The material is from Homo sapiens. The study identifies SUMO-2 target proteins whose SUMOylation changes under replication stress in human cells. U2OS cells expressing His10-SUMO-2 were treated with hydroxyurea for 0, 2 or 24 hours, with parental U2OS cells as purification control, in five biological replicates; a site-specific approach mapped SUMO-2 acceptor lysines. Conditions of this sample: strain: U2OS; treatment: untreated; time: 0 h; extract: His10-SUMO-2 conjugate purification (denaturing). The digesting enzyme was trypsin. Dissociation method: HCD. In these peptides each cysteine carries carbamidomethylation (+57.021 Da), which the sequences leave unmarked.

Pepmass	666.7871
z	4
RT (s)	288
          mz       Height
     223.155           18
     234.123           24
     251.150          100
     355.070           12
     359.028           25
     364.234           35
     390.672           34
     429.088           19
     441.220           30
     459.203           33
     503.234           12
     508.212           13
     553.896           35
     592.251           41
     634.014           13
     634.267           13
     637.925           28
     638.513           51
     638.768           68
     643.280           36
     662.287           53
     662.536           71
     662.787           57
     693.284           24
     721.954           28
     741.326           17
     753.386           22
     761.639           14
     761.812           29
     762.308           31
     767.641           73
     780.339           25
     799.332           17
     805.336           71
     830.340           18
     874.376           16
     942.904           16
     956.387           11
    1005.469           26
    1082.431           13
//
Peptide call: IHIHHDHDHHSDHEHHSDHER [0.99]
Matched intensity: 80%
Bond coverage: 12 of 20
Species: Homo sapiens
Precursor neutral mass: 2663.119 Da
Stretches of unproven order: I1-H2, H5-D6, H7-D8, S11-D12, H13-E14, S17-D18, H19-R21
Peak assignments: 223.155 is a2, 251.150 is b2, 364.234 is b3, 390.672 is y6++, 441.220 is y3, 459.203 is y7++, 503.234 is b8++, 508.212 is y12+++, 553.896 is y13+++, 592.251 is y9++, 637.925 is y15+++, 643.280 is y5, 662.287 is prec-H2O++++, 662.536 is prec-NH3++++, 662.787 is prec-NH3++++ iso1, 693.284 is y11++, 721.954 is y17+++, 741.326 is b12++, 753.386 is b6, 761.812 is y12++, 762.308 is y12++ iso1, 767.641 is y18+++, 780.339 is y6, 805.336 is y19+++, 830.340 is y13++, 874.376 is b14++, 942.904 is b15++, 956.387 is y15++, 1005.469 is b8, 1082.431 is y17++